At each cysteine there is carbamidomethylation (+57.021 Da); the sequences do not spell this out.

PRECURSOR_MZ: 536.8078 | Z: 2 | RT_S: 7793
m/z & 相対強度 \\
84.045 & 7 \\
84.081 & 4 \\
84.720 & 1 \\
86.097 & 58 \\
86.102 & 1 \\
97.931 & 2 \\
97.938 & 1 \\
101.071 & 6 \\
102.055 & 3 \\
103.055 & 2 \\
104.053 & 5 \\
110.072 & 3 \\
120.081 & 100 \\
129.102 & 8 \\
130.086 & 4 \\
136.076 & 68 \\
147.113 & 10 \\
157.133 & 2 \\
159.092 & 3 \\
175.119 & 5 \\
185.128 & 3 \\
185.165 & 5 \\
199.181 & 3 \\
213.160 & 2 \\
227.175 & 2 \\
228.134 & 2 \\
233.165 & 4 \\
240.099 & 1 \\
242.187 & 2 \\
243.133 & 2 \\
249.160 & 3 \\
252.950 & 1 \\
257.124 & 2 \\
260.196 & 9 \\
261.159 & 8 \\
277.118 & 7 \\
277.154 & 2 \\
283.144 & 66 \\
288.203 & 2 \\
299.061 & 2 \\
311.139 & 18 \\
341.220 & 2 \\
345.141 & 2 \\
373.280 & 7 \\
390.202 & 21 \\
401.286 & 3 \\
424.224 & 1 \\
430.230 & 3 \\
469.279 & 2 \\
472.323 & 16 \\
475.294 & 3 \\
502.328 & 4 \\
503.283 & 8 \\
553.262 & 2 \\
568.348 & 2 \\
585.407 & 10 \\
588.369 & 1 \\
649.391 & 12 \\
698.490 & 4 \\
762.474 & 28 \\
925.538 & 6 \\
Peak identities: 84.045 immonium E-18, 84.081 immonium K-17, 86.097 immonium L/I, 102.055 immonium E, 120.081 immonium F, 129.102 y1-18, 130.086 y1-17, 136.076 immonium Y, 147.113 y1, 199.181 int. LL-28, 227.175 int. LL, 233.165 int. LF-28, 242.187 y2-18, 243.133 int. EL, 249.160 int. YL-28, 260.196 y2, 261.159 int. LF, 277.118 int. FE, 277.154 int. YL, 283.144 a2, 311.139 b2, 373.280 y3, 390.202 int. LFE, 424.224 b3, 503.283 int. LFEL, 553.262 int. YLFE, 649.391 y5, 762.474 y6, 925.538 y7
Ranking:
- FYLFELLK (0.99)
Mods: none; Theoretical neutral mass: 1071.6005 Da; Mass error: +0.5 ppm; Explained intensity: 82%; Bond coverage: 6 of 7; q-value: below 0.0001; Protein: non-specific serine/threonine protein kinase (NEMVEDRAFT_v1g166091, A7S3V6); Residues: 136-143; Taxon: Nematostella vectensis; Precursor neutral mass: 1071.601 Da; Order taken from the database: F4-E5

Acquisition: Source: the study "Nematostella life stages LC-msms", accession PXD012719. The biological source of the sample is Nematostella vectensis. Peptides were generated by digestion with trypsin. Data were collected with HCD fragmentation on Q Exactive.